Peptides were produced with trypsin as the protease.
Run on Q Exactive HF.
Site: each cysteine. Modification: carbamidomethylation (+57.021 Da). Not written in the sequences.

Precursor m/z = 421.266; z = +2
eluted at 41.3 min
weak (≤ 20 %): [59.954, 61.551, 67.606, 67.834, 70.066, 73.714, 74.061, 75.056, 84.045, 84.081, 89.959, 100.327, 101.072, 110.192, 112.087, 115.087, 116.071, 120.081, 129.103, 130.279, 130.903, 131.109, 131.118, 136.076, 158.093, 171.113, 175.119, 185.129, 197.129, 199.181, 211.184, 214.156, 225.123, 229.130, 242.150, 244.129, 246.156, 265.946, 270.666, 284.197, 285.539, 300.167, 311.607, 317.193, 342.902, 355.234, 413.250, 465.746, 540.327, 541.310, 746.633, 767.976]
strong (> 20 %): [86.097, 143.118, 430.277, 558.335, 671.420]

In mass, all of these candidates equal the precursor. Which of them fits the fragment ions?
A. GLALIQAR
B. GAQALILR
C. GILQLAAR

Answer C: GILQLAAR. The b and y ions that match come to 6 for A, 1 for B and 8 for C.

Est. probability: 99%
Peak identities: 84.045 is immonium Q-17; 86.097 is immonium L/I; 101.072 is immonium Q; 112.087 is immonium R-17; 143.118 is a2; 158.093 is y1-17; 171.113 is b2; 175.119 is y1; 185.129 is internal-LA; 214.156 is internal-LQ-28; 229.130 is y2-17; 242.150 is internal-LQ; 246.156 is y2; 284.197 is b3; 300.167 is y3-17; 317.193 is y3; 355.234 is internal-ILQ; 413.250 is y4-17; 430.277 is y4; 541.310 is y5-17; 558.335 is y5; 671.420 is y6